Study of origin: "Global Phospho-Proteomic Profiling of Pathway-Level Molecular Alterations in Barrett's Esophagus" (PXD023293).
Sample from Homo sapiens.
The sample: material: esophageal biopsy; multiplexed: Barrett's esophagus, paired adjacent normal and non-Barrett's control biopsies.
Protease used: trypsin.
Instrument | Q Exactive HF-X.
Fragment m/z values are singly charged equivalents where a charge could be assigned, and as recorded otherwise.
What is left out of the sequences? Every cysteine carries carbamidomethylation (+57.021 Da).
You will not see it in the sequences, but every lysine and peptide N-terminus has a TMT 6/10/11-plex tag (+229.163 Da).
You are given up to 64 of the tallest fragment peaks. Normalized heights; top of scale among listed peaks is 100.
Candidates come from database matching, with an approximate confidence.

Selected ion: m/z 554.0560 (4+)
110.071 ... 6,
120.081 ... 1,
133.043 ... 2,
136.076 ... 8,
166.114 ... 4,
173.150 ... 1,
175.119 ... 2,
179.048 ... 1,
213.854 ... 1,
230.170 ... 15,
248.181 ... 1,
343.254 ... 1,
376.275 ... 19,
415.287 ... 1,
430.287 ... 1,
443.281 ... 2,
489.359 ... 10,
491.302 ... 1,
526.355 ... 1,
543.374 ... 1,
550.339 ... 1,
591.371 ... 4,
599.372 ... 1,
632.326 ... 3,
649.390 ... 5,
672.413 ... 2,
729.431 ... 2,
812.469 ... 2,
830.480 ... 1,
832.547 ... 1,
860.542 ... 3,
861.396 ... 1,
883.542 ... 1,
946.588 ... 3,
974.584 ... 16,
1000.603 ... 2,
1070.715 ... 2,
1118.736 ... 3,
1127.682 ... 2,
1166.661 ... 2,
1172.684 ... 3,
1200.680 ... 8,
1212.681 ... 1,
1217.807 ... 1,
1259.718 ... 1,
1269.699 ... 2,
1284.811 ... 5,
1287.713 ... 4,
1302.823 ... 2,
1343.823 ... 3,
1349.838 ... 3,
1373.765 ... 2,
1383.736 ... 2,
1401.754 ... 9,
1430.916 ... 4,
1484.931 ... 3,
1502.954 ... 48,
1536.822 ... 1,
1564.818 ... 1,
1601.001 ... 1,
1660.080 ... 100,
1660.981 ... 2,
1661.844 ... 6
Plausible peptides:
1. ICKNPESNYCLK (99%)
Mods: only the fixed ones | Elemental formula: C88[13C]12H164N21[15N]3O27S2 | Calculated monoisotopic mass: 2212.1953 Da | Precursor mass error: -0.2 ppm | Share of listed intensity explained: 34% | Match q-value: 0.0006 | Observed mass: 2212.195 Da
Matched peaks: imm(C(cam)) at 133.043 | imm(Y) at 136.076 | cleaved tag at 230.170 | b1 at 343.254 | y1 at 376.275 | y2 at 489.359 | y3 at 649.390 | a3 at 832.547 | b3 at 860.542 | a4 at 946.588 | b4 at 974.584 | a6 at 1172.684 | b6 at 1200.680 | a7 at 1259.718 | b7-H2O at 1269.699 | b7 at 1287.713 | a8 at 1373.765 | b8-H2O at 1383.736 | b8 at 1401.754 | a9 at 1536.822 | b9 at 1564.818